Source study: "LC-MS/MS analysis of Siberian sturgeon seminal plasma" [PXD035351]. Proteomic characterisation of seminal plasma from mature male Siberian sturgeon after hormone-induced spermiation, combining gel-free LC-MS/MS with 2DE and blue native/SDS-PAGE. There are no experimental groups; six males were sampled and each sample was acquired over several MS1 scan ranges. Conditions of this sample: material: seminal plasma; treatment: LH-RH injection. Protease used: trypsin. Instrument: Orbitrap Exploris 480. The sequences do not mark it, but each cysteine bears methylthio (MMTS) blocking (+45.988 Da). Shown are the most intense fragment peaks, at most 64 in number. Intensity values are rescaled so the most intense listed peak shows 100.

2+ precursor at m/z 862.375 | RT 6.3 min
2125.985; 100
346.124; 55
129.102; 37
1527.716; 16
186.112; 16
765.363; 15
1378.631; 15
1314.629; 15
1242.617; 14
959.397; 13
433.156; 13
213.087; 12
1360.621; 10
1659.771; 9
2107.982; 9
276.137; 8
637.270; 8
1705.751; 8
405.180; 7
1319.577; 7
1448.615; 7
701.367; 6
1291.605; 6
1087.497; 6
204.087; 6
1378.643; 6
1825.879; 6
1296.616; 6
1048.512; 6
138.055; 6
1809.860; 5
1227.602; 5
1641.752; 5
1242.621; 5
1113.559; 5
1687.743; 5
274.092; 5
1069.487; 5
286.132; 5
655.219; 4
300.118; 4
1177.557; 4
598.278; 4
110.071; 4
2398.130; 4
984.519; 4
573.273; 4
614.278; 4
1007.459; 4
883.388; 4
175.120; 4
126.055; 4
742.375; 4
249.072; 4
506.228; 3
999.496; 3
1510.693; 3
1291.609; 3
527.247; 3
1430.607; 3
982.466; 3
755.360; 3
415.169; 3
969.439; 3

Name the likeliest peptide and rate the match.
#1 M(+15.99)KETMKPSVENSPDD (99%)

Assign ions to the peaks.
249.072 y2
276.137 b2
300.118 int SPD
346.124 y3
405.180 b3
433.156 y4
506.228 b4
527.247 int PSVEN
573.273 b5-CH4SO
614.278 int PSVENS
637.270 b5
701.367 b6-CH4SO
765.363 b6
959.397 y9
984.519 b9-CH4SO
1048.512 b9
1069.487 y10-H2O
1087.497 y10
1113.559 b10-CH4SO
1177.557 b10
1227.602 b11-CH4SO
1291.605 b11
1314.629 b12-CH4SO
1319.577 y12
1360.621 b12-H2O
1378.631 b12
1430.607 y13-H2O
1448.615 y13

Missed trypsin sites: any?
1, C-terminal to K2.

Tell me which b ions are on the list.
b2, b3, b4, b5, b6, b9, b10, b11 and b12.

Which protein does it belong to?
Uncharacterized protein (EOD39_18765, A0A444V020, Acipenser ruthenus), residues 123 to 137 (shared; other genes: 2).

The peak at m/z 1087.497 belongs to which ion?
It is y10 at m/z 1087.497: the last 10 residues (KPSVENSPDD), charge 1+.